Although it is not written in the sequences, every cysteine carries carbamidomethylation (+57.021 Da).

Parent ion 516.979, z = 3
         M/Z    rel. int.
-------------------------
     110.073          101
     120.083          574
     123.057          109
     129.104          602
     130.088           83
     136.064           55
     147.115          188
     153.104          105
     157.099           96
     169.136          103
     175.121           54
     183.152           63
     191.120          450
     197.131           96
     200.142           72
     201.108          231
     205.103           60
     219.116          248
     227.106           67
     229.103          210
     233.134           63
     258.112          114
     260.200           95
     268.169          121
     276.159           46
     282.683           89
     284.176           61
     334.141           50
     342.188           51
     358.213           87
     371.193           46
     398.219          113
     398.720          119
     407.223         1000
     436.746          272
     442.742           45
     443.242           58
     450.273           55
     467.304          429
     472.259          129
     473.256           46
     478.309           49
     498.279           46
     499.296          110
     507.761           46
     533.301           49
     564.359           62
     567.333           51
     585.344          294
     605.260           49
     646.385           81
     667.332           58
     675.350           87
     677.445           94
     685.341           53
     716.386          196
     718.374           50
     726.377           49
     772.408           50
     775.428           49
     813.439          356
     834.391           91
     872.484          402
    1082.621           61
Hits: {"KAPVAPIPEIKEEK": "99%"}
Bond coverage: 9 of 13; Protein match: Daptomycin-sensing surface protein LiaX (liaX, A0AAW9JQL8); Location: 51-64; Neutral mass: 1547.915 Da; Residues whose order the peaks leave open: K1-A2, P3-A5, K11-E12
Fragment ions:
- 129.104: y1-H2O
- 130.088: y1-NH3
- 147.115: y1
- 200.142: b2
- 268.169: internal APV
- 276.159: y2
- 282.683: b6²⁺
- 436.746: y7²⁺
- 450.273: b5-NH3
- 467.304: b5
- 478.309: internal PVAPI
- 533.301: y4
- 564.359: b6
- 646.385: y5
- 677.445: b7
- 726.377: internal PEIKEE
- 775.428: y6
- 872.484: y7
- 1082.621: y9
Probably co-isolated: FAPMLSTHK [z=2] - b2 219.116, y2 284.176, y4 472.259, y5 585.344, y6 716.386, y7 813.439

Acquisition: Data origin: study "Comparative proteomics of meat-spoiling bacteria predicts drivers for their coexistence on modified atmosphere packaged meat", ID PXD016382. Recorded for this sample: material: bacterial cells; medium: meat simulation medium; time: exponential growth phase. Enzyme used for proteolysis: trypsin. How were the spectra acquired? On Q Exactive HF-X, using HCD.